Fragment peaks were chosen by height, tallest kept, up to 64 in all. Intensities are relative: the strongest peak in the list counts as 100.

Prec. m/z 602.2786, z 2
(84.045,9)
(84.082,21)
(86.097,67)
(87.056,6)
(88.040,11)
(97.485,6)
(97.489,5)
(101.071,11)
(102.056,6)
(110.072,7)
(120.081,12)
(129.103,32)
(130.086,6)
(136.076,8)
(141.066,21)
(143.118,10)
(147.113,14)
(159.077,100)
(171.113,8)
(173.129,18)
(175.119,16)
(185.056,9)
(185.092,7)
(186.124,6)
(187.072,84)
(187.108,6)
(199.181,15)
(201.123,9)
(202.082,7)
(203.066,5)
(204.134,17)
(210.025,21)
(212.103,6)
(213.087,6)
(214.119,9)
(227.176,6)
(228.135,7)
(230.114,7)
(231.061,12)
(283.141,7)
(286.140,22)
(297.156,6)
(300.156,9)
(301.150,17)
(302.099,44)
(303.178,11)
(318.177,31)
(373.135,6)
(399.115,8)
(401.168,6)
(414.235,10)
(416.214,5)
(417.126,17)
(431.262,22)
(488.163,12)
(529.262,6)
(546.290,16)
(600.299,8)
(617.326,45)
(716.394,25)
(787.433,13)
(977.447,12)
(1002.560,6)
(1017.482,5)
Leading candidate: DADDAVADLNGK (almost certain)
PTMs: none | Elemental formula: C48H78N14O22 | Monoisotopic mass: 1202.5415 Da | Share of listed intensity explained: 73% | Bond coverage: 10 of 11 | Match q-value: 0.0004
Fragment annotation: 147.11 y1, 204.13 y2, 318.18 y3, 431.26 y4, 546.29 y5, 617.33 y6, 716.39 y7, 787.43 y8, 1017.48 y10, 187.07 b2, 302.10 b3, 417.13 b4, 488.16 b5, 129.10 y1-H2O, 130.09 y1-NH3, 186.12 y2-H2O, 187.11 y2-NH3, 301.15 y3-NH3, 414.24 y4-NH3, 529.26 y5-NH3, 600.30 y6-NH3, 399.12 b4-H2O, 88.04 a1, 159.08 a2, 143.12 int AV-CO, 171.11 int AV, 203.07 int DD-CO, 228.14 int LN, 231.06 int DD, 286.14 int DAV, 300.16 int ADL, 373.14 int ADDA, 401.17 int DDAV, 84.08 imm. K-NH3, 86.10 imm. L/I, 87.06 imm. N

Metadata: Experimental condition: organism: Montipora capitata; material: coral tissue and skeletal matrix. The sample was digested using trypsin. For these measurements the instrument was Q Exactive and fragmentation was done by HCD.